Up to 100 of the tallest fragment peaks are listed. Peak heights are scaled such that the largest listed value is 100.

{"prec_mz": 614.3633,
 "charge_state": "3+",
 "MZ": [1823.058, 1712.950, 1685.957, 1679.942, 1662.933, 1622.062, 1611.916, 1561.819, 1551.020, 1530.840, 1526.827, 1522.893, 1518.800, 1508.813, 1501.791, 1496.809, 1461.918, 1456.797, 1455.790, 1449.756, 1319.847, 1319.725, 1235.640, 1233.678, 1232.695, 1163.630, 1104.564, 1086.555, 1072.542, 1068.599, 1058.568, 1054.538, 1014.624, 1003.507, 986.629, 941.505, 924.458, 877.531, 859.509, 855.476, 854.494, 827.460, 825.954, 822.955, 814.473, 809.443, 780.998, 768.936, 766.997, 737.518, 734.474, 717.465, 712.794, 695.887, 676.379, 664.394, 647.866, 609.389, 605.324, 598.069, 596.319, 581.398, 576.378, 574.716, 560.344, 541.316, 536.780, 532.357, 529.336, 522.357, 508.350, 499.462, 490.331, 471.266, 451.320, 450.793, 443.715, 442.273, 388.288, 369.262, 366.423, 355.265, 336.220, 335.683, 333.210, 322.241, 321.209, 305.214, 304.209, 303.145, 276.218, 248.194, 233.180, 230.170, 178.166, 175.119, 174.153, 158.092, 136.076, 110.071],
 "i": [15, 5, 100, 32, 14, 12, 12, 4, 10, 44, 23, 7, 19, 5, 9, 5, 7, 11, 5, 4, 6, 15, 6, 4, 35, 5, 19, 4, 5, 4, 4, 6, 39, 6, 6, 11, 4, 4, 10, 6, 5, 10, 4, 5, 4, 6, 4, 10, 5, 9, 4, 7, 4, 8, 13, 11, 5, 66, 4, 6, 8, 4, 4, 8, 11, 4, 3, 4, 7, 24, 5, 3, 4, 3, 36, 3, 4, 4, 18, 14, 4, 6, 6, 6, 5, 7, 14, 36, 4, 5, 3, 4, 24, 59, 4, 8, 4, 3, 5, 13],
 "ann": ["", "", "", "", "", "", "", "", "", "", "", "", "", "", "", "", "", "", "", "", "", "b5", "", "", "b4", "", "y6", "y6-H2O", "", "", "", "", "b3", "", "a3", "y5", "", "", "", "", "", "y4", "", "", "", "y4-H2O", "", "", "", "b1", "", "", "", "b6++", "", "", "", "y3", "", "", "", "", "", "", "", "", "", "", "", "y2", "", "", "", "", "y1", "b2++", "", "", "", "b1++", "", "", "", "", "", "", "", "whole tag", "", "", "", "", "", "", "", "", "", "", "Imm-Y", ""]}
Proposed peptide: (tmtpro)-K(tmtpro)YNW(diox)SAK(tmtpro)
Estimated confidence: 0.90
Molecular formula: C66[13C]21H136N14[15N]6O22; Precursor error: +0.9 ppm; Explained intensity: 31%; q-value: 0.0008; Protein: Large ribosomal subunit protein eL37 (Rpl37, Q9D823); Organism: Mus musculus; Measured neutral mass: 1840.068 Da

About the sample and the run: Species: Mus musculus. Sample conditions: strain: C57BL/6J; genotype: wild type; mixed in run: ages 6, 15, 24 and 30 months. The protease used was trypsin. Mass spectrometer used: Orbitrap Fusion Lumos.